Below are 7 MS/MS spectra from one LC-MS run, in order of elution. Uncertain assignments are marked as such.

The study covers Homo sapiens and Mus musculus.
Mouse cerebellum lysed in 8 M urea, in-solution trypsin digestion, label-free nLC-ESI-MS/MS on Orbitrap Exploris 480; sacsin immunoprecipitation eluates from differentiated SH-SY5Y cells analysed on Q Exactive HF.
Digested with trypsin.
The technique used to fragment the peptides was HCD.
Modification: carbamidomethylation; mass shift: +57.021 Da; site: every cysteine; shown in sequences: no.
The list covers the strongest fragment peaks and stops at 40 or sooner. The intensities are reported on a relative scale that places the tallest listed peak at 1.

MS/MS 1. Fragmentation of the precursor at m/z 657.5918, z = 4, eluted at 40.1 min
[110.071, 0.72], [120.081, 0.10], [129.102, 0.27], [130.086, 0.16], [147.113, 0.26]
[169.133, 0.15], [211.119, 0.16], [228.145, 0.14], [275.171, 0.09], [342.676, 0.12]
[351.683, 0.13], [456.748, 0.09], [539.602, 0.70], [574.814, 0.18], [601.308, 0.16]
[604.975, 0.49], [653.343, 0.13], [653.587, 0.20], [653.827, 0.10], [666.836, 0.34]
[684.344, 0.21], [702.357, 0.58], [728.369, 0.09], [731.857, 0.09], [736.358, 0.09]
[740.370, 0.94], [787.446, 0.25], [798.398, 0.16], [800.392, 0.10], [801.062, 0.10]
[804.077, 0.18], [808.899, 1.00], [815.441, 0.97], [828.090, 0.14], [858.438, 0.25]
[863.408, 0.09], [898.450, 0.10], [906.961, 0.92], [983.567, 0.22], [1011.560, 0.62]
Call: ARPEFTLPVHFYGRVEHTSQGAK 99%
Calculated monoisotopic mass: 2626.3405 Da | Error: -0.9 ppm | Share of listed intensity explained: 90%
Peak annotations:
[110.071, 0.72] (immonium H), [120.081, 0.10] (immonium F), [129.102, 0.27] (y1-H2O), [130.086, 0.16] (y1-NH3), [147.113, 0.26] (y1)
[169.133, 0.15] (?), [211.119, 0.16] (b2-NH3), [228.145, 0.14] (b2), [275.171, 0.09] (y3), [342.676, 0.12] (b6-H2O 2+)
[351.683, 0.13] (b6 2+), [456.748, 0.09] (b8 2+), [539.602, 0.70] (y14 3+), [574.814, 0.18] (b10 2+), [601.308, 0.16] (b5)
[604.975, 0.49] (y16 3+), [653.343, 0.13] (?), [653.587, 0.20] (?), [653.827, 0.10] (?), [666.836, 0.34] (y12 2+)
[684.344, 0.21] (b6-H2O), [702.357, 0.58] (b6), [728.369, 0.09] (y7), [731.857, 0.09] (y13-NH3 2+), [736.358, 0.09] (?)
[740.370, 0.94] (y13 2+), [787.446, 0.25] (a7), [798.398, 0.16] (?), [800.392, 0.10] (y14-NH3 2+), [801.062, 0.10] (?)
[804.077, 0.18] (b21 3+), [808.899, 1.00] (y14 2+), [815.441, 0.97] (b7), [828.090, 0.14] (?), [858.438, 0.25] (y15 2+)
[863.408, 0.09] (?), [898.450, 0.10] (y16-NH3 2+), [906.961, 0.92] (y16 2+), [983.567, 0.22] (a9), [1011.560, 0.62] (b9)

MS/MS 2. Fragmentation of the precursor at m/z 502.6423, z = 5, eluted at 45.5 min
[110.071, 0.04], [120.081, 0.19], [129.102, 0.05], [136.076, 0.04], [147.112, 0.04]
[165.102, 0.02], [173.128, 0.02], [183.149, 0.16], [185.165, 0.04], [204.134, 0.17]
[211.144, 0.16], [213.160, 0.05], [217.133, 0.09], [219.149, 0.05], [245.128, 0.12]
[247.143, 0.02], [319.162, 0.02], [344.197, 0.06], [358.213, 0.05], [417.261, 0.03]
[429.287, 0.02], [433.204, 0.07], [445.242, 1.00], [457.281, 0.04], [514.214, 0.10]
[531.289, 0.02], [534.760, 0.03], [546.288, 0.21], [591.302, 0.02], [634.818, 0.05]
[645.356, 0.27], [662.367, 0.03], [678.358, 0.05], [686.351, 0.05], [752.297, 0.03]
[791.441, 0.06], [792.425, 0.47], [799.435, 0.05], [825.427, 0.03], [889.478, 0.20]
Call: FQSSHHSTDITSLDQYVERMK 90%
Calculated monoisotopic mass: 2508.1703 Da | Error: +1.9 ppm | Share of listed intensity explained: 15% | Organism: Mus musculus
Peak annotations:
[110.071, 0.04] (immonium H), [120.081, 0.19] (immonium F), [129.102, 0.05] (y1-H2O), [136.076, 0.04] (immonium Y), [147.112, 0.04] (y1)
[165.102, 0.02] (?), [173.128, 0.02] (?), [183.149, 0.16] (?), [185.165, 0.04] (?), [204.134, 0.17] (?)
[211.144, 0.16] (?), [213.160, 0.05] (?), [217.133, 0.09] (?), [219.149, 0.05] (?), [245.128, 0.12] (?)
[247.143, 0.02] (?), [319.162, 0.02] (?), [344.197, 0.06] (?), [358.213, 0.05] (?), [417.261, 0.03] (?)
[429.287, 0.02] (?), [433.204, 0.07] (?), [445.242, 1.00] (?), [457.281, 0.04] (?), [514.214, 0.10] (b9 2+)
[531.289, 0.02] (?), [534.760, 0.03] (y8 2+), [546.288, 0.21] (?), [591.302, 0.02] (y9 2+), [634.818, 0.05] (y10 2+)
[645.356, 0.27] (?), [662.367, 0.03] (y5), [678.358, 0.05] (?), [686.351, 0.05] (?), [752.297, 0.03] (?)
[791.441, 0.06] (?), [792.425, 0.47] (?), [799.435, 0.05] (?), [825.427, 0.03] (y6), [889.478, 0.20] (?)
Further peaks fit a co-eluting peptide: LPFVINDGK [z=2] - y2 204.134, b2 211.144, y3 319.162, b3 358.213, y4 433.204, b4 457.281, y5 546.288, y6 645.356, y7 792.425, b7 799.435, y8 889.478

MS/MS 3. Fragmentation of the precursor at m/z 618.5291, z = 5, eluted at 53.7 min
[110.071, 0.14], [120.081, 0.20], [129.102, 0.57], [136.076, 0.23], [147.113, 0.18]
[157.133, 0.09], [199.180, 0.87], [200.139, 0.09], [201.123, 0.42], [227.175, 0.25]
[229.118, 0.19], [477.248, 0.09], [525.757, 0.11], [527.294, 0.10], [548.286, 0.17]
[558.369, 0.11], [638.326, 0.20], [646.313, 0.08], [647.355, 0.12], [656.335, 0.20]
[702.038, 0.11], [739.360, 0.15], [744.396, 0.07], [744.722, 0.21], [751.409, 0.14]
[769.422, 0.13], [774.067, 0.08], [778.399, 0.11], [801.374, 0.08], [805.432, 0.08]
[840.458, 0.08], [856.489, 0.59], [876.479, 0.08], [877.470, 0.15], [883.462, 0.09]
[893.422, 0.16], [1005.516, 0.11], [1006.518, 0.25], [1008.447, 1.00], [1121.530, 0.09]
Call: ELREQLAQQQVHVEMDVAKPDLTAALR 60%
Peak annotations:
[110.071, 0.14] (immonium H), [120.081, 0.20] (?), [129.102, 0.57] (?), [136.076, 0.23] (?), [147.113, 0.18] (?)
[157.133, 0.09] (?), [199.180, 0.87] (?), [200.139, 0.09] (?), [201.123, 0.42] (?), [227.175, 0.25] (?)
[229.118, 0.19] (?), [477.248, 0.09] (?), [525.757, 0.11] (?), [527.294, 0.10] (internal LREQ), [548.286, 0.17] (?)
[558.369, 0.11] (?), [638.326, 0.20] (b5-H2O), [646.313, 0.08] (?), [647.355, 0.12] (?), [656.335, 0.20] (b5)
[702.038, 0.11] (?), [739.360, 0.15] (?), [744.396, 0.07] (?), [744.722, 0.21] (?), [751.409, 0.14] (b6-H2O)
[769.422, 0.13] (b6), [774.067, 0.08] (y21 3+), [778.399, 0.11] (?), [801.374, 0.08] (?), [805.432, 0.08] (?)
[840.458, 0.08] (b7), [856.489, 0.59] (y8), [876.479, 0.08] (?), [877.470, 0.15] (?), [883.462, 0.09] (y16 2+)
[893.422, 0.16] (?), [1005.516, 0.11] (?), [1006.518, 0.25] (?), [1008.447, 1.00] (?), [1121.530, 0.09] (?)
Further peaks fit a co-eluting peptide: LIDDMVAQAMK [z=2] - y1 147.113, b2 227.175, y4 477.248, y5 548.286, y6 647.355, y7 778.399, y8 893.422, y9 1008.447, y10 1121.530

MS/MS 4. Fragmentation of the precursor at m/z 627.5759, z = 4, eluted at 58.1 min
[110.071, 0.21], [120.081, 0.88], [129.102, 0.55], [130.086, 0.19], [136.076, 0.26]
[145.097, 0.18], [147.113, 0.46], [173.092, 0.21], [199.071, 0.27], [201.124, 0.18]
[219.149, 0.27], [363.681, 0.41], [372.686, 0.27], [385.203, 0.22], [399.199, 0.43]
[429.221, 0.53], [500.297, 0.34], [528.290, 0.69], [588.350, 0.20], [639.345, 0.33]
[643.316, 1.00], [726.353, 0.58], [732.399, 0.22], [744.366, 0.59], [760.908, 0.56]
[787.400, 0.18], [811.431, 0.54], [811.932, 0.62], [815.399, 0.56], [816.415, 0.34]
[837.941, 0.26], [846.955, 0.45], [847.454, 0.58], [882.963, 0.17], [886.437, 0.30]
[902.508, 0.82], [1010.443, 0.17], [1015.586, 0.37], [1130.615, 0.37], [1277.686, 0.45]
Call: RGTGGVDTAATGSVFDISNLDRLGK 99%
Calculated monoisotopic mass: 2506.2776 Da | Error: -1.2 ppm | Share of listed intensity explained: 87% | Organism: Mus musculus
Peak annotations:
[110.071, 0.21] (?), [120.081, 0.88] (immonium F), [129.102, 0.55] (y1-H2O), [130.086, 0.19] (y1-NH3), [136.076, 0.26] (?)
[145.097, 0.18] (internal TA-CO), [147.113, 0.46] (y1), [173.092, 0.21] (internal TA), [199.071, 0.27] (?), [201.124, 0.18] (internal IS)
[219.149, 0.27] (?), [363.681, 0.41] (b8-H2O 2+), [372.686, 0.27] (b8 2+), [385.203, 0.22] (?), [399.199, 0.43] (b9-H2O 2+)
[429.221, 0.53] (b5), [500.297, 0.34] (a6), [528.290, 0.69] (b6), [588.350, 0.20] (y5), [639.345, 0.33] (y11 2+)
[643.316, 1.00] (b7), [726.353, 0.58] (b8-H2O), [732.399, 0.22] (y13 2+), [744.366, 0.59] (b8), [760.908, 0.56] (y14 2+)
[787.400, 0.18] (?), [811.431, 0.54] (y15 2+), [811.932, 0.62] (y15 2+ isotope), [815.399, 0.56] (b9), [816.415, 0.34] (?)
[837.941, 0.26] (y16-H2O 2+), [846.955, 0.45] (y16 2+), [847.454, 0.58] (y16 2+ isotope), [882.963, 0.17] (?), [886.437, 0.30] (b10)
[902.508, 0.82] (y8), [1010.443, 0.17] (?), [1015.586, 0.37] (y9), [1130.615, 0.37] (y10), [1277.686, 0.45] (y11)

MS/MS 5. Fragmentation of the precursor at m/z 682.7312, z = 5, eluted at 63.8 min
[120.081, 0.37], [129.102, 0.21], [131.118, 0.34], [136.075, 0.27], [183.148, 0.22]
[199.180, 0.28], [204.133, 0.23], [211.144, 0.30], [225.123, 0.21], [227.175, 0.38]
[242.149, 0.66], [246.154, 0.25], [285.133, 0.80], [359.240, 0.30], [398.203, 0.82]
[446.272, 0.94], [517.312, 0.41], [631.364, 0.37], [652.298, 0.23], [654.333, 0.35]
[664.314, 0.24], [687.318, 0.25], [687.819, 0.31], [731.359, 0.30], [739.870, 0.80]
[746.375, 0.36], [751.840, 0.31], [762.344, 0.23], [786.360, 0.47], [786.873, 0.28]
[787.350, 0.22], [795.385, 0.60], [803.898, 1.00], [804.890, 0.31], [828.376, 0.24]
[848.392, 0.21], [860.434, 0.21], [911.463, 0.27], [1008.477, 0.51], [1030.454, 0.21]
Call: LQEEM(+15.99)LQREEAESTLQSFRQDVDNASLAR 90%
Calculated monoisotopic mass: 3408.6216 Da | Error: -0.6 ppm | Share of listed intensity explained: 51% | Organism: Mus musculus
Peak annotations:
[120.081, 0.37] (immonium F), [129.102, 0.21] (?), [131.118, 0.34] (?), [136.075, 0.27] (?), [183.148, 0.22] (?)
[199.180, 0.28] (?), [204.133, 0.23] (?), [211.144, 0.30] (?), [225.123, 0.21] (b2-NH3), [227.175, 0.38] (?)
[242.149, 0.66] (b2), [246.154, 0.25] (y2), [285.133, 0.80] (?), [359.240, 0.30] (y3), [398.203, 0.82] (?)
[446.272, 0.94] (y4), [517.312, 0.41] (y5), [631.364, 0.37] (?), [652.298, 0.23] (?), [654.333, 0.35] (?)
[664.314, 0.24] (?), [687.318, 0.25] (b11 2+), [687.819, 0.31] (b11 2+ isotope), [731.359, 0.30] (y13-NH3 2+), [739.870, 0.80] (y13 2+)
[746.375, 0.36] (y7), [751.840, 0.31] (b12 2+), [762.344, 0.23] (?), [786.360, 0.47] (b13-H2O 2+), [786.873, 0.28] (?)
[787.350, 0.22] (?), [795.385, 0.60] (y14-NH3 2+), [803.898, 1.00] (y14 2+), [804.890, 0.31] (?), [828.376, 0.24] (?)
[848.392, 0.21] (?), [860.434, 0.21] (y15 2+), [911.463, 0.27] (?), [1008.477, 0.51] (?), [1030.454, 0.21] (?)

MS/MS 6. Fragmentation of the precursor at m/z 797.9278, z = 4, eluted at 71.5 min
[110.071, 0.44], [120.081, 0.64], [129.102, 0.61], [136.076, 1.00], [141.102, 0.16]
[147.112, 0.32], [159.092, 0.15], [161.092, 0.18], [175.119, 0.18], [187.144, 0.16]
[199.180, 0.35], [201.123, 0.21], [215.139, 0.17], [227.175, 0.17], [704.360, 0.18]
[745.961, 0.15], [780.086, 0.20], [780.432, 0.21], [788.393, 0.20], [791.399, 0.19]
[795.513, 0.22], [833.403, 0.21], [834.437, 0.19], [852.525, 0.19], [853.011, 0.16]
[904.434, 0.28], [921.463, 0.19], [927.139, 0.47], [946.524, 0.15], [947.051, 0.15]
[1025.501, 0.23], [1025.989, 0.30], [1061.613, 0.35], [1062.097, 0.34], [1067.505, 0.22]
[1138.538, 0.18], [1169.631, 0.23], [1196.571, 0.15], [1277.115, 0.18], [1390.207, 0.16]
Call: GSGIVTRRPLVLQLVNSTTEYAEFLHCK 90%
Calculated monoisotopic mass: 3187.6812 Da | Error: +0.3 ppm | Share of listed intensity explained: 48% | Organism: Mus musculus
Peak annotations:
[110.071, 0.44] (immonium H), [120.081, 0.64] (immonium F), [129.102, 0.61] (y1-H2O), [136.076, 1.00] (immonium Y), [141.102, 0.16] (?)
[147.112, 0.32] (y1), [159.092, 0.15] (?), [161.092, 0.18] (?), [175.119, 0.18] (?), [187.144, 0.16] (?)
[199.180, 0.35] (?), [201.123, 0.21] (internal VT), [215.139, 0.17] (?), [227.175, 0.17] (?), [704.360, 0.18] (y5)
[745.961, 0.15] (b14 2+), [780.086, 0.20] (?), [780.432, 0.21] (?), [788.393, 0.20] (?), [791.399, 0.19] (?)
[795.513, 0.22] (b15 2+), [833.403, 0.21] (y6), [834.437, 0.19] (?), [852.525, 0.19] (b16 2+), [853.011, 0.16] (?)
[904.434, 0.28] (y7), [921.463, 0.19] (?), [927.139, 0.47] (?), [946.524, 0.15] (?), [947.051, 0.15] (?)
[1025.501, 0.23] (?), [1025.989, 0.30] (?), [1061.613, 0.35] (b20 2+), [1062.097, 0.34] (?), [1067.505, 0.22] (y8)
[1138.538, 0.18] (?), [1169.631, 0.23] (?), [1196.571, 0.15] (?), [1277.115, 0.18] (?), [1390.207, 0.16] (?)

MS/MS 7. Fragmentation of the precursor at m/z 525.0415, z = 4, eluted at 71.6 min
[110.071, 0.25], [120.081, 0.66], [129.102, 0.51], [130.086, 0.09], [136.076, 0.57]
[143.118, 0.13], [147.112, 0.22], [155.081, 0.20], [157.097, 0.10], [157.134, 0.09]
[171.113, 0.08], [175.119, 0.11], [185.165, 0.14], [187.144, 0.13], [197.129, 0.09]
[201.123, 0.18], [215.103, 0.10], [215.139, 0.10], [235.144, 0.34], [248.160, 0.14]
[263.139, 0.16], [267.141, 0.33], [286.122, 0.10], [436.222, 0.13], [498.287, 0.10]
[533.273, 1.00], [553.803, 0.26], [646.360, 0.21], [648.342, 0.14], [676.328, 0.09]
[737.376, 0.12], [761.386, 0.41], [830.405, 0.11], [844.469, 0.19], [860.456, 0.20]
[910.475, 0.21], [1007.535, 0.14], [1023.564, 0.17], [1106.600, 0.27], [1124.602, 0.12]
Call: VYSPHVLNLTLVDLPGMTK 99%
Calculated monoisotopic mass: 2096.1340 Da | Error: +1.4 ppm | Share of listed intensity explained: 73%
Peak annotations:
[110.071, 0.25] (immonium H), [120.081, 0.66] (?), [129.102, 0.51] (y1-H2O), [130.086, 0.09] (y1-NH3), [136.076, 0.57] (immonium Y)
[143.118, 0.13] (?), [147.112, 0.22] (y1), [155.081, 0.20] (internal PG), [157.097, 0.10] (?), [157.134, 0.09] (?)
[171.113, 0.08] (?), [175.119, 0.11] (?), [185.165, 0.14] (?), [187.144, 0.13] (internal LT-CO), [197.129, 0.09] (internal LT-H2O)
[201.123, 0.18] (?), [215.103, 0.10] (internal VD), [215.139, 0.10] (internal LT), [235.144, 0.34] (a2), [248.160, 0.14] (y2)
[263.139, 0.16] (b2), [267.141, 0.33] (y5 2+), [286.122, 0.10] (internal PGM), [436.222, 0.13] (y4), [498.287, 0.10] (?)
[533.273, 1.00] (y5), [553.803, 0.26] (b10-H2O 2+), [646.360, 0.21] (y6), [648.342, 0.14] (?), [676.328, 0.09] (?)
[737.376, 0.12] (?), [761.386, 0.41] (y7), [830.405, 0.11] (?), [844.469, 0.19] (?), [860.456, 0.20] (y8)
[910.475, 0.21] (b8), [1007.535, 0.14] (?), [1023.564, 0.17] (b9), [1106.600, 0.27] (b10-H2O), [1124.602, 0.12] (b10)